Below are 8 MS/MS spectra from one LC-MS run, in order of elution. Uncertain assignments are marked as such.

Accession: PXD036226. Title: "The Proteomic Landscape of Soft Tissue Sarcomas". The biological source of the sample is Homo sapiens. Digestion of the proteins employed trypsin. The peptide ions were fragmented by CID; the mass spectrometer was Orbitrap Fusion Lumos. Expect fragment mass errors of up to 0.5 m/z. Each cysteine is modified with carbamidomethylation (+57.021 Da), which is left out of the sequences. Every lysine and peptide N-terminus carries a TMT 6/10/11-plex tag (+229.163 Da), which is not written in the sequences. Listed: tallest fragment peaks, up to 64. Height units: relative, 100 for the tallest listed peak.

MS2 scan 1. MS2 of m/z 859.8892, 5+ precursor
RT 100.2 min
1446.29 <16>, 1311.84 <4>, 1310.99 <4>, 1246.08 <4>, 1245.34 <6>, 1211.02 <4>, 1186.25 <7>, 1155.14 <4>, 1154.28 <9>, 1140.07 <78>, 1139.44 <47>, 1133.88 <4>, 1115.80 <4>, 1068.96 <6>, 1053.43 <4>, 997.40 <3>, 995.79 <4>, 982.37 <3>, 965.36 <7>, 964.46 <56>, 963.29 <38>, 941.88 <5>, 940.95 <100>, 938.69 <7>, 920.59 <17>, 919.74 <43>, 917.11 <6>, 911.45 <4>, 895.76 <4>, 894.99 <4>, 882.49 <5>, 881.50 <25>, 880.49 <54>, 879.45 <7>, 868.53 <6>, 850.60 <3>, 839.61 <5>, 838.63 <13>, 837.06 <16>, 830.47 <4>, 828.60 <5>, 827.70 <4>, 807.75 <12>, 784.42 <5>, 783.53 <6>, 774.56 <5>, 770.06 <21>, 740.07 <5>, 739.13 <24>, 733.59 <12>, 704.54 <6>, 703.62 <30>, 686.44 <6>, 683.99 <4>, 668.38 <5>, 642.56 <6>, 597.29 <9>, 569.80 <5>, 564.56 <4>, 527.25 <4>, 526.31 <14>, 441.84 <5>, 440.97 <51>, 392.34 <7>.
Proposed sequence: YRLPPGVDPAAVTSALSPEGVLSIQAAPASAQAPPPAAAK (90%)
Marked peaks:
1446.29 <16> = b27++, 1311.84 <4> = n/a, 1310.99 <4> = b24++, 1246.08 <4> = n/a, 1245.34 <6> = n/a, 1211.02 <4> = n/a, 1186.25 <7> = y23++, 1155.14 <4> = n/a, 1154.28 <9> = b21++, 1140.07 <78> = n/a, 1139.44 <47> = n/a, 1133.88 <4> = n/a, 1115.80 <4> = n/a, 1068.96 <6> = n/a, 1053.43 <4> = n/a, 997.40 <3> = n/a, 995.79 <4> = n/a, 982.37 <3> = n/a, 965.36 <7> = n/a, 964.46 <56> = n/a, 963.29 <38> = b17++, 941.88 <5> = n/a, 940.95 <100> = n/a, 938.69 <7> = y18++, 920.59 <17> = n/a, 919.74 <43> = b16++, 917.11 <6> = n/a, 911.45 <4> = n/a, 895.76 <4> = n/a, 894.99 <4> = n/a, 882.49 <5> = n/a, 881.50 <25> = y7+ 13C, 880.49 <54> = y7+, 879.45 <7> = n/a, 868.53 <6> = n/a, 850.60 <3> = n/a, 839.61 <5> = n/a, 838.63 <13> = y16++ or b5-H2O+, 837.06 <16> = n/a, 830.47 <4> = n/a, 828.60 <5> = n/a, 827.70 <4> = n/a, 807.75 <12> = n/a, 784.42 <5> = n/a, 783.53 <6> = y6+, 774.56 <5> = y15++, 770.06 <21> = n/a, 740.07 <5> = n/a, 739.13 <24> = y14++, 733.59 <12> = b12++, 704.54 <6> = n/a, 703.62 <30> = y13++, 686.44 <6> = y5+, 683.99 <4> = b11++, 668.38 <5> = n/a, 642.56 <6> = n/a, 597.29 <9> = n/a, 569.80 <5> = n/a, 564.56 <4> = n/a, 527.25 <4> = n/a, 526.31 <14> = n/a, 441.84 <5> = n/a, 440.97 <51> = y7++, 392.34 <7> = y6++.

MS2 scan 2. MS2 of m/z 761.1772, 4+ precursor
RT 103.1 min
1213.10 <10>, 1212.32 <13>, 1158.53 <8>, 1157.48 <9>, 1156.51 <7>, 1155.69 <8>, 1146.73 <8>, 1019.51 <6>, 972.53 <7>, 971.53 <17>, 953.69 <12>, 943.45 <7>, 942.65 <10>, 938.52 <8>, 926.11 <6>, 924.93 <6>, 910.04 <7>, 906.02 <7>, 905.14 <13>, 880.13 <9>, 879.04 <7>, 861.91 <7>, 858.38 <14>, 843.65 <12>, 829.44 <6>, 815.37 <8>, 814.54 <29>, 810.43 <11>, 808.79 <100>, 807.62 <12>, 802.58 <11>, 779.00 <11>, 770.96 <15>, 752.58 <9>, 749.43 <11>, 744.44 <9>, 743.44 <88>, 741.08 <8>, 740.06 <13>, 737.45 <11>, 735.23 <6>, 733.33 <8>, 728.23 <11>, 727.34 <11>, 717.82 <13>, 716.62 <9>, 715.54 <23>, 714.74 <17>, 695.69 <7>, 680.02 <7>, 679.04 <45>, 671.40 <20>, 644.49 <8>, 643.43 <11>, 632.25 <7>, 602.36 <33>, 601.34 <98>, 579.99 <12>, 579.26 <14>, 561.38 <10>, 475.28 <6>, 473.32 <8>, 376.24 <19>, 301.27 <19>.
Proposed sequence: GELESILWQAEQPVSQTTTLPQK (90%)
Marked peaks:
1213.10 <10> = n/a, 1212.32 <13> = b20-H2O++, 1158.53 <8> = b8+ 13C, 1157.48 <9> = b8+, 1156.51 <7> = n/a, 1155.69 <8> = b19-H2O++, 1146.73 <8> = n/a, 1019.51 <6> = n/a, 972.53 <7> = b7+ 13C, 971.53 <17> = b7+, 953.69 <12> = n/a, 943.45 <7> = n/a, 942.65 <10> = n/a, 938.52 <8> = n/a, 926.11 <6> = n/a, 924.93 <6> = n/a, 910.04 <7> = n/a, 906.02 <7> = n/a, 905.14 <13> = n/a, 880.13 <9> = n/a, 879.04 <7> = y14++, 861.91 <7> = n/a, 858.38 <14> = b6+, 843.65 <12> = y13++, 829.44 <6> = n/a, 815.37 <8> = n/a, 814.54 <29> = n/a, 810.43 <11> = n/a, 808.79 <100> = n/a, 807.62 <12> = b12++, 802.58 <11> = n/a, 779.00 <11> = y12++, 770.96 <15> = n/a, 752.58 <9> = n/a, 749.43 <11> = n/a, 744.44 <9> = n/a, 743.44 <88> = b11++, 741.08 <8> = n/a, 740.06 <13> = n/a, 737.45 <11> = n/a, 735.23 <6> = n/a, 733.33 <8> = n/a, 728.23 <11> = n/a, 727.34 <11> = b5-H2O+, 717.82 <13> = n/a, 716.62 <9> = n/a, 715.54 <23> = n/a, 714.74 <17> = y11++, 695.69 <7> = n/a, 680.02 <7> = n/a, 679.04 <45> = b10++, 671.40 <20> = n/a, 644.49 <8> = n/a, 643.43 <11> = n/a, 632.25 <7> = n/a, 602.36 <33> = y3+ 13C, 601.34 <98> = y3+, 579.99 <12> = n/a, 579.26 <14> = n/a, 561.38 <10> = n/a, 475.28 <6> = n/a, 473.32 <8> = n/a, 376.24 <19> = y1+, 301.27 <19> = y3++.

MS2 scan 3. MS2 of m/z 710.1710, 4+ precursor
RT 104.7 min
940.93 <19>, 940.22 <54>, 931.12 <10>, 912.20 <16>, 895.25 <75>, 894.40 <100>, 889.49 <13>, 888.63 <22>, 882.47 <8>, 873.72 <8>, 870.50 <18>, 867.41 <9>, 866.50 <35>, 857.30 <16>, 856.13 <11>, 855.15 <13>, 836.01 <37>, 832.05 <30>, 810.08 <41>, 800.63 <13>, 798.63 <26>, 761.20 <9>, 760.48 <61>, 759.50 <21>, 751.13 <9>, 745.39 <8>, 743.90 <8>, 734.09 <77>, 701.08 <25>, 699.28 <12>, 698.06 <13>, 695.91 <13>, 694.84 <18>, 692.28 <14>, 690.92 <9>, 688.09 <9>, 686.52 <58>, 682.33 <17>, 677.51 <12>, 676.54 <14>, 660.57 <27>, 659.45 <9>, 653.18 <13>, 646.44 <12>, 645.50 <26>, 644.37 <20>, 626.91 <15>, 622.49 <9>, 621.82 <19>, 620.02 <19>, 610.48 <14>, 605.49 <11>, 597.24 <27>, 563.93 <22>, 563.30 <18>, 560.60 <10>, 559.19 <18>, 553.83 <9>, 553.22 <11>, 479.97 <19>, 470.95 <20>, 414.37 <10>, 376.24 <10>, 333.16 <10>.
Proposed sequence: DFLYKIIDELNVKPEGTR (99%)
Marked peaks:
940.93 <19> = n/a, 940.22 <54> = n/a, 931.12 <10> = n/a, 912.20 <16> = b11++, 895.25 <75> = n/a, 894.40 <100> = n/a, 889.49 <13> = n/a, 888.63 <22> = n/a, 882.47 <8> = n/a, 873.72 <8> = n/a, 870.50 <18> = n/a, 867.41 <9> = n/a, 866.50 <35> = n/a, 857.30 <16> = y13++, 856.13 <11> = n/a, 855.15 <13> = b10++ or b16+++, 836.01 <37> = b15+++, 832.05 <30> = n/a, 810.08 <41> = n/a, 800.63 <13> = y12++, 798.63 <26> = b9++, 761.20 <9> = n/a, 760.48 <61> = b13+++, 759.50 <21> = n/a, 751.13 <9> = n/a, 745.39 <8> = n/a, 743.90 <8> = y11++, 734.09 <77> = b8++, 701.08 <25> = n/a, 699.28 <12> = n/a, 698.06 <13> = n/a, 695.91 <13> = n/a, 694.84 <18> = n/a, 692.28 <14> = n/a, 690.92 <9> = n/a, 688.09 <9> = n/a, 686.52 <58> = y10++, 682.33 <17> = n/a, 677.51 <12> = n/a, 676.54 <14> = b7++, 660.57 <27> = n/a, 659.45 <9> = n/a, 653.18 <13> = n/a, 646.44 <12> = n/a, 645.50 <26> = n/a, 644.37 <20> = n/a, 626.91 <15> = n/a, 622.49 <9> = n/a, 621.82 <19> = y9++, 620.02 <19> = b6++, 610.48 <14> = n/a, 605.49 <11> = b3+, 597.24 <27> = n/a, 563.93 <22> = n/a, 563.30 <18> = n/a, 560.60 <10> = n/a, 559.19 <18> = y5+, 553.83 <9> = n/a, 553.22 <11> = n/a, 479.97 <19> = n/a, 470.95 <20> = n/a, 414.37 <10> = n/a, 376.24 <10> = n/a, 333.16 <10> = y3+.

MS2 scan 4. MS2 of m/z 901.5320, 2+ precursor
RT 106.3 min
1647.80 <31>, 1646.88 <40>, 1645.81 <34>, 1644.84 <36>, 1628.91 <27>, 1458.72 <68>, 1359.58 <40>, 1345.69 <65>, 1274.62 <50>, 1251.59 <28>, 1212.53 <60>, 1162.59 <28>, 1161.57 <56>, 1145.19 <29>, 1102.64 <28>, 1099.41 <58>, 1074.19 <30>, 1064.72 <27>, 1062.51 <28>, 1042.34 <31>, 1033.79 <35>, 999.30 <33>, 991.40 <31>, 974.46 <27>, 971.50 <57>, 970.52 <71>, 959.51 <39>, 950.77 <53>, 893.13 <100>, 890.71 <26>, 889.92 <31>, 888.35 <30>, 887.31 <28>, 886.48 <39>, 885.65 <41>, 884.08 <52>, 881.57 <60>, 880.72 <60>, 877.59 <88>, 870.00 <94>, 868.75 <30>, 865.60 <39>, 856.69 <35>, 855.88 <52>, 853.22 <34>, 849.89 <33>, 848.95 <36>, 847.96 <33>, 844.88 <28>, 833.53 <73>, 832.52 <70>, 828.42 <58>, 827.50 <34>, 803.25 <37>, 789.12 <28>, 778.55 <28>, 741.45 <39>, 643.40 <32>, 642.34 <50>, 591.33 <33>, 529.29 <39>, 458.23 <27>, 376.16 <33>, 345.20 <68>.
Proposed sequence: DLALVNDQLLGFVR (70%)
Marked peaks:
1647.80 <31> = n/a, 1646.88 <40> = n/a, 1645.81 <34> = n/a, 1644.84 <36> = n/a, 1628.91 <27> = n/a, 1458.72 <68> = n/a, 1359.58 <40> = n/a, 1345.69 <65> = n/a, 1274.62 <50> = n/a, 1251.59 <28> = n/a, 1212.53 <60> = n/a, 1162.59 <28> = n/a, 1161.57 <56> = n/a, 1145.19 <29> = n/a, 1102.64 <28> = n/a, 1099.41 <58> = n/a, 1074.19 <30> = n/a, 1064.72 <27> = n/a, 1062.51 <28> = n/a, 1042.34 <31> = n/a, 1033.79 <35> = n/a, 999.30 <33> = n/a, 991.40 <31> = n/a, 974.46 <27> = n/a, 971.50 <57> = n/a, 970.52 <71> = b7+, 959.51 <39> = n/a, 950.77 <53> = n/a, 893.13 <100> = n/a, 890.71 <26> = n/a, 889.92 <31> = n/a, 888.35 <30> = n/a, 887.31 <28> = n/a, 886.48 <39> = n/a, 885.65 <41> = n/a, 884.08 <52> = n/a, 881.57 <60> = n/a, 880.72 <60> = n/a, 877.59 <88> = n/a, 870.00 <94> = n/a, 868.75 <30> = n/a, 865.60 <39> = n/a, 856.69 <35> = n/a, 855.88 <52> = n/a, 853.22 <34> = n/a, 849.89 <33> = n/a, 848.95 <36> = n/a, 847.96 <33> = n/a, 844.88 <28> = n/a, 833.53 <73> = n/a, 832.52 <70> = y7+, 828.42 <58> = n/a, 827.50 <34> = a6+, 803.25 <37> = n/a, 789.12 <28> = n/a, 778.55 <28> = n/a, 741.45 <39> = b5+, 643.40 <32> = n/a, 642.34 <50> = b4+, 591.33 <33> = y5+, 529.29 <39> = b3+, 458.23 <27> = b2+, 376.16 <33> = n/a, 345.20 <68> = b1+.

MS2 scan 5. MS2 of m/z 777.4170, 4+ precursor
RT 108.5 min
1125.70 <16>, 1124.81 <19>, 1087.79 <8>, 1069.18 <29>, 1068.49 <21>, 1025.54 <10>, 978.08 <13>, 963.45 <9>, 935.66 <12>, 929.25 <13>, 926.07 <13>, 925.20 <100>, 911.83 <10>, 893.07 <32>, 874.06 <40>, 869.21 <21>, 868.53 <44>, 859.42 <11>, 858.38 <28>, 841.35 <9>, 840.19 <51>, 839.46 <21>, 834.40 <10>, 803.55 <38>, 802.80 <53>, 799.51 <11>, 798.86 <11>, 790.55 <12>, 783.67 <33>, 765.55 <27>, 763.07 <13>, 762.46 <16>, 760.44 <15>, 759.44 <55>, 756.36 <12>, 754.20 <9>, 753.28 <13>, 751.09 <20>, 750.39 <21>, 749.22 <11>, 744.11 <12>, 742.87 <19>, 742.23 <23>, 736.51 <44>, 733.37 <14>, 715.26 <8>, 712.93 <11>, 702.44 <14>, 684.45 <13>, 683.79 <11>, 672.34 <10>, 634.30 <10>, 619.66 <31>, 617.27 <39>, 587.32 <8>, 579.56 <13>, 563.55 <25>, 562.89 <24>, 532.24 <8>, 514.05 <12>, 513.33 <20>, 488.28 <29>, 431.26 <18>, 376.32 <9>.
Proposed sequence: SALQAIGVEAHQAVMIGDDIVGDVGGAQR (99%)
Marked peaks:
1125.70 <16> = n/a, 1124.81 <19> = n/a, 1087.79 <8> = n/a, 1069.18 <29> = n/a, 1068.49 <21> = b19++ or y11-H2O+, 1025.54 <10> = n/a, 978.08 <13> = n/a, 963.45 <9> = n/a, 935.66 <12> = n/a, 929.25 <13> = n/a, 926.07 <13> = n/a, 925.20 <100> = b16++, 911.83 <10> = n/a, 893.07 <32> = n/a, 874.06 <40> = n/a, 869.21 <21> = n/a, 868.53 <44> = b15++, 859.42 <11> = y9+ 13C, 858.38 <28> = y9+, 841.35 <9> = n/a, 840.19 <51> = n/a, 839.46 <21> = n/a, 834.40 <10> = n/a, 803.55 <38> = n/a, 802.80 <53> = b14++, 799.51 <11> = n/a, 798.86 <11> = n/a, 790.55 <12> = n/a, 783.67 <33> = n/a, 765.55 <27> = n/a, 763.07 <13> = n/a, 762.46 <16> = n/a, 760.44 <15> = y8+ 13C, 759.44 <55> = y8+, 756.36 <12> = n/a, 754.20 <9> = n/a, 753.28 <13> = n/a, 751.09 <20> = n/a, 750.39 <21> = n/a, 749.22 <11> = n/a, 744.11 <12> = n/a, 742.87 <19> = n/a, 742.23 <23> = n/a, 736.51 <44> = n/a, 733.37 <14> = n/a, 715.26 <8> = n/a, 712.93 <11> = n/a, 702.44 <14> = y7+, 684.45 <13> = n/a, 683.79 <11> = n/a, 672.34 <10> = n/a, 634.30 <10> = n/a, 619.66 <31> = n/a, 617.27 <39> = n/a, 587.32 <8> = y6+, 579.56 <13> = n/a, 563.55 <25> = n/a, 562.89 <24> = n/a, 532.24 <8> = n/a, 514.05 <12> = n/a, 513.33 <20> = n/a, 488.28 <29> = y5+, 431.26 <18> = y4+, 376.32 <9> = n/a.

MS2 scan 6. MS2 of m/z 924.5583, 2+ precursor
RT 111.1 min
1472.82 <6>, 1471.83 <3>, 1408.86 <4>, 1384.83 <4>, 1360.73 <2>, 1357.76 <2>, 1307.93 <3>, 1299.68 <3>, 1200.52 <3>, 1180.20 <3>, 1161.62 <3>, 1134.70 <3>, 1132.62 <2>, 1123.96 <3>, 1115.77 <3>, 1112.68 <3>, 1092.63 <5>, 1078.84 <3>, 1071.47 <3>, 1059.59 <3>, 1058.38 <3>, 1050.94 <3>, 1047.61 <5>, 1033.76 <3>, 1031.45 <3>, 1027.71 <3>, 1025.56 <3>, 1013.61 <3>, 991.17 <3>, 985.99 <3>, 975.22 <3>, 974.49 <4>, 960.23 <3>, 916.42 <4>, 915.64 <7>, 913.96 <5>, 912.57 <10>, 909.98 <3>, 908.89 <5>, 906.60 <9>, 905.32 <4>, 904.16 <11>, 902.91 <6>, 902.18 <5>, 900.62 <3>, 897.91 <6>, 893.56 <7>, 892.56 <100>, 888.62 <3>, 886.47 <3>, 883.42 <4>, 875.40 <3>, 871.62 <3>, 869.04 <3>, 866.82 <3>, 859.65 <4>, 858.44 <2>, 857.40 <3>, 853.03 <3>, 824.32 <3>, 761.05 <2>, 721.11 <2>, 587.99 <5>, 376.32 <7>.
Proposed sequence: M[Oxidation]SPLSIVTALVDK (90%)
Marked peaks:
1472.82 <6> = b12+, 1471.83 <3> = y12+, 1408.86 <4> = n/a, 1384.83 <4> = y11+, 1360.73 <2> = n/a, 1357.76 <2> = b11+, 1307.93 <3> = n/a, 1299.68 <3> = n/a, 1200.52 <3> = n/a, 1180.20 <3> = n/a, 1161.62 <3> = n/a, 1134.70 <3> = n/a, 1132.62 <2> = n/a, 1123.96 <3> = n/a, 1115.77 <3> = n/a, 1112.68 <3> = n/a, 1092.63 <5> = n/a, 1078.84 <3> = n/a, 1071.47 <3> = n/a, 1059.59 <3> = n/a, 1058.38 <3> = n/a, 1050.94 <3> = n/a, 1047.61 <5> = n/a, 1033.76 <3> = n/a, 1031.45 <3> = n/a, 1027.71 <3> = n/a, 1025.56 <3> = n/a, 1013.61 <3> = n/a, 991.17 <3> = n/a, 985.99 <3> = n/a, 975.22 <3> = n/a, 974.49 <4> = y7+, 960.23 <3> = n/a, 916.42 <4> = n/a, 915.64 <7> = n/a, 913.96 <5> = n/a, 912.57 <10> = n/a, 909.98 <3> = n/a, 908.89 <5> = n/a, 906.60 <9> = n/a, 905.32 <4> = n/a, 904.16 <11> = n/a, 902.91 <6> = n/a, 902.18 <5> = n/a, 900.62 <3> = n/a, 897.91 <6> = n/a, 893.56 <7> = n/a, 892.56 <100> = n/a, 888.62 <3> = n/a, 886.47 <3> = n/a, 883.42 <4> = n/a, 875.40 <3> = y6+, 871.62 <3> = n/a, 869.04 <3> = n/a, 866.82 <3> = n/a, 859.65 <4> = n/a, 858.44 <2> = n/a, 857.40 <3> = n/a, 853.03 <3> = n/a, 824.32 <3> = n/a, 761.05 <2> = n/a, 721.11 <2> = n/a, 587.99 <5> = n/a, 376.32 <7> = y1+.

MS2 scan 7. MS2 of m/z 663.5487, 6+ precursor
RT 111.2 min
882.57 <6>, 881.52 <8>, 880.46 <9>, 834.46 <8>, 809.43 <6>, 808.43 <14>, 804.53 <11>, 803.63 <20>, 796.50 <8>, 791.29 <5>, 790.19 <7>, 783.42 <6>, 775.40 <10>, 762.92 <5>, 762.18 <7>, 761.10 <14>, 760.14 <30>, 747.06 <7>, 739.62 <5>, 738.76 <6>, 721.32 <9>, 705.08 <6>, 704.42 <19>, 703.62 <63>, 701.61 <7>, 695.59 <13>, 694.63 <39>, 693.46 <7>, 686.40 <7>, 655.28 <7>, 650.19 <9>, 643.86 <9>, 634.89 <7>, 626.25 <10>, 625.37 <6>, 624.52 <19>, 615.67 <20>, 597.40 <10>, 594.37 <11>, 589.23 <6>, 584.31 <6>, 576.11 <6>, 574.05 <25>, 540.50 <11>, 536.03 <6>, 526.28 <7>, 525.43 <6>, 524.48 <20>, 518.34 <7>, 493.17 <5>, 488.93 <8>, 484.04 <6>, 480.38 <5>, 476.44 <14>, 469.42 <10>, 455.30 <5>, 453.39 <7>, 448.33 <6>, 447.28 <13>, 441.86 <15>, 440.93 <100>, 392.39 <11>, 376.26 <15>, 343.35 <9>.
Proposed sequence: LPPGVDPAAVTSALSPEGVLSIQAAPASAQAPPPAAAK (90%)
Marked peaks:
882.57 <6> = n/a, 881.52 <8> = n/a, 880.46 <9> = y7+, 834.46 <8> = n/a, 809.43 <6> = b6+ 13C, 808.43 <14> = b6+, 804.53 <11> = n/a, 803.63 <20> = n/a, 796.50 <8> = n/a, 791.29 <5> = n/a, 790.19 <7> = n/a, 783.42 <6> = y6+, 775.40 <10> = n/a, 762.92 <5> = n/a, 762.18 <7> = n/a, 761.10 <14> = n/a, 760.14 <30> = n/a, 747.06 <7> = n/a, 739.62 <5> = n/a, 738.76 <6> = n/a, 721.32 <9> = n/a, 705.08 <6> = n/a, 704.42 <19> = n/a, 703.62 <63> = y13++ or b13++, 701.61 <7> = n/a, 695.59 <13> = n/a, 694.63 <39> = n/a, 693.46 <7> = b5+, 686.40 <7> = y5+, 655.28 <7> = n/a, 650.19 <9> = n/a, 643.86 <9> = n/a, 634.89 <7> = n/a, 626.25 <10> = n/a, 625.37 <6> = n/a, 624.52 <19> = n/a, 615.67 <20> = n/a, 597.40 <10> = n/a, 594.37 <11> = b4+, 589.23 <6> = y4+, 584.31 <6> = n/a, 576.11 <6> = n/a, 574.05 <25> = n/a, 540.50 <11> = y9++, 536.03 <6> = n/a, 526.28 <7> = n/a, 525.43 <6> = n/a, 524.48 <20> = n/a, 518.34 <7> = y3+, 493.17 <5> = n/a, 488.93 <8> = n/a, 484.04 <6> = n/a, 480.38 <5> = n/a, 476.44 <14> = y8++, 469.42 <10> = n/a, 455.30 <5> = n/a, 453.39 <7> = n/a, 448.33 <6> = n/a, 447.28 <13> = y2+, 441.86 <15> = n/a, 440.93 <100> = y7++, 392.39 <11> = y6++, 376.26 <15> = y1+, 343.35 <9> = b1+.

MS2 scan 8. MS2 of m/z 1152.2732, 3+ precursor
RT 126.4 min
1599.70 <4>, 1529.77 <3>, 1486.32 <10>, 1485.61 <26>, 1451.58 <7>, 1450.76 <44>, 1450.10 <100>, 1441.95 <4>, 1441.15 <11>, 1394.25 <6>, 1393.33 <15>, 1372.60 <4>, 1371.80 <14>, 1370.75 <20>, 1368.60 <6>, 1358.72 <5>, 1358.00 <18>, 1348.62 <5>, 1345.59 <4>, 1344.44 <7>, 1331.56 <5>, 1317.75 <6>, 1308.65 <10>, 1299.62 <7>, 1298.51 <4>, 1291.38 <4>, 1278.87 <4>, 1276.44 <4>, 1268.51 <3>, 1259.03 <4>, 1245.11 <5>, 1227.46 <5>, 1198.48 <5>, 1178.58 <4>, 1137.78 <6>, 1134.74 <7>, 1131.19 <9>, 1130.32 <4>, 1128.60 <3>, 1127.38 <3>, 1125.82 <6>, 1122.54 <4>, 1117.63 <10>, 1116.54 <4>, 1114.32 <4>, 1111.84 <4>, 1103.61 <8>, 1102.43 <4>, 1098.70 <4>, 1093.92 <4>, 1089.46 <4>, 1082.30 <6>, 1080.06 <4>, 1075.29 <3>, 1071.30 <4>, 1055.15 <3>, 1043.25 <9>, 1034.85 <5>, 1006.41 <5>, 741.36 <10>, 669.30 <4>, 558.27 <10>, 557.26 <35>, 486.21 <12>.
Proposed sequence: VINLPLDSM[Oxidation]AAPWETGDTFPDVVAIAPDVR (90%)
Marked peaks:
1599.70 <4> = n/a, 1529.77 <3> = n/a, 1486.32 <10> = n/a, 1485.61 <26> = b26++, 1451.58 <7> = n/a, 1450.76 <44> = n/a, 1450.10 <100> = y27++ or b25++, 1441.95 <4> = n/a, 1441.15 <11> = n/a, 1394.25 <6> = n/a, 1393.33 <15> = b24++, 1372.60 <4> = n/a, 1371.80 <14> = b11+ 13C, 1370.75 <20> = b11+, 1368.60 <6> = n/a, 1358.72 <5> = n/a, 1358.00 <18> = b23++, 1348.62 <5> = b23-H2O++, 1345.59 <4> = n/a, 1344.44 <7> = n/a, 1331.56 <5> = n/a, 1317.75 <6> = n/a, 1308.65 <10> = n/a, 1299.62 <7> = b10+, 1298.51 <4> = n/a, 1291.38 <4> = n/a, 1278.87 <4> = n/a, 1276.44 <4> = n/a, 1268.51 <3> = n/a, 1259.03 <4> = n/a, 1245.11 <5> = n/a, 1227.46 <5> = n/a, 1198.48 <5> = n/a, 1178.58 <4> = n/a, 1137.78 <6> = n/a, 1134.74 <7> = n/a, 1131.19 <9> = n/a, 1130.32 <4> = n/a, 1128.60 <3> = n/a, 1127.38 <3> = n/a, 1125.82 <6> = n/a, 1122.54 <4> = n/a, 1117.63 <10> = n/a, 1116.54 <4> = n/a, 1114.32 <4> = n/a, 1111.84 <4> = n/a, 1103.61 <8> = n/a, 1102.43 <4> = n/a, 1098.70 <4> = n/a, 1093.92 <4> = n/a, 1089.46 <4> = n/a, 1082.30 <6> = n/a, 1080.06 <4> = n/a, 1075.29 <3> = n/a, 1071.30 <4> = n/a, 1055.15 <3> = n/a, 1043.25 <9> = y19++, 1034.85 <5> = n/a, 1006.41 <5> = n/a, 741.36 <10> = y7+, 669.30 <4> = b4+, 558.27 <10> = y5+ 13C, 557.26 <35> = y5+, 486.21 <12> = y4+.